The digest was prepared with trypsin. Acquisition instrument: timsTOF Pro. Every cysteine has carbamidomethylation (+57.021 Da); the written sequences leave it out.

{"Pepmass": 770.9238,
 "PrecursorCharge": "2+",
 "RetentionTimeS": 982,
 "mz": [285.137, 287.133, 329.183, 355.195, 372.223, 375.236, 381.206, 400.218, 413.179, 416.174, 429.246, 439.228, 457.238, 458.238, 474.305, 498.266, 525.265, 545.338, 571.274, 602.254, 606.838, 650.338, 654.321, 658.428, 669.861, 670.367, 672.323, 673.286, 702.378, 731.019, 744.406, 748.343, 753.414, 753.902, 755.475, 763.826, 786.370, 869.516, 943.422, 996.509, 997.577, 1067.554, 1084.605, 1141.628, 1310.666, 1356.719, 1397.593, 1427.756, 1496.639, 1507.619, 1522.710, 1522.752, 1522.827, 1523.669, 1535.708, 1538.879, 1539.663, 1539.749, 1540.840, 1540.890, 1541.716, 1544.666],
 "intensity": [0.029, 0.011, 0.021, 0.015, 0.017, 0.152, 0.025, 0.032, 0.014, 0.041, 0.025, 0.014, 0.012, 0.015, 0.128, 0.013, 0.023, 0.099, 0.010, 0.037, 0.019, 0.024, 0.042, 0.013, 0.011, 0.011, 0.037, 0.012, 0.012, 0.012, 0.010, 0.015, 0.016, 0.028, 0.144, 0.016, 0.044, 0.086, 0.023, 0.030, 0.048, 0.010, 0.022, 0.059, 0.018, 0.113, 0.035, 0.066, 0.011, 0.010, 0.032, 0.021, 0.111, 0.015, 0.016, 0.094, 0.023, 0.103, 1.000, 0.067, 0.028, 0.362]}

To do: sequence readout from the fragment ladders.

With a charge of 2+, the precursor at m/z 770.9238 amounts to 1539.833 Da as a neutral molecule.

y series, read from the C-terminus, beginning at water plus a proton (19.018):
y ion 375.236: +356.218 = a stretch that the mass alone does not identify
y ion 474.305: +99.069 = V
y ion 545.338: +71.033 = A
y ion 658.428: +113.090 = L/I
y ion 755.475: +97.047 = P
y ion 869.516: +114.041 = N
y ion 997.577: +128.061 = Q
y ion 1084.605: +87.028 = S
y ion 1141.628: +57.023 = G
y ion 1356.719: +215.091 = a mass that would fit N + T, or Q + S
y ion 1427.756: +71.037 = A
From the last y ion up to MH+: 113.08 = L/I

The b series goes from the N-terminus, and its starting value is a proton (1.007):
b ion 329.183: +328.176 = a stretch that the mass alone does not identify
b ion 400.218: +71.035 = A
b ion 457.238: +57.020 = G
b ion 672.323: +215.085 = a mass that would fit N + T, or Q + S
b ion 786.370: +114.047 = N
b ion 996.509: +210.139 = a mass that would fit L/I + P
b ion 1067.554: +71.045 = A

From b 329.183, y 1356.719 and the neutral mass: 144.05 = a mass that would fit G + S

The steps fix LA(144.05 Da)AGSQNPLAV(356.218 Da), where a mass stands for residues that they leave open. Leu and Ile weigh the same, so both are written L.

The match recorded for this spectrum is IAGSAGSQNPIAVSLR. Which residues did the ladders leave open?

144.05 = GS (calculated 144.053)
356.218 = SLR (calculated 356.217)
Its calculated mass is 1539.837 Da, and the precursor gives 1539.833.

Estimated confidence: 0.99
Peak identities: 375.24: y3, 474.31: y4, 545.34: y5, 658.43: y6, 755.48: y7, 869.52: y8, 997.58: y9, 1084.61: y10, 1141.63: y11, 606.84: y12 2+, 1356.72: y14, 1427.76: y15, 329.18: b4, 400.22: b5, 457.24: b6, 672.32: b8, 786.37: b9, 996.51: b11, 1067.55: b12, 669.86: y14-H2O 2+, 439.23: b6-H2O, 654.32: b8-H2O, 372.22: a5, 429.25: a6, 1540.84: precursor, 287.13: internal-AGSA, 670.37: y14-H2O 2+ isotope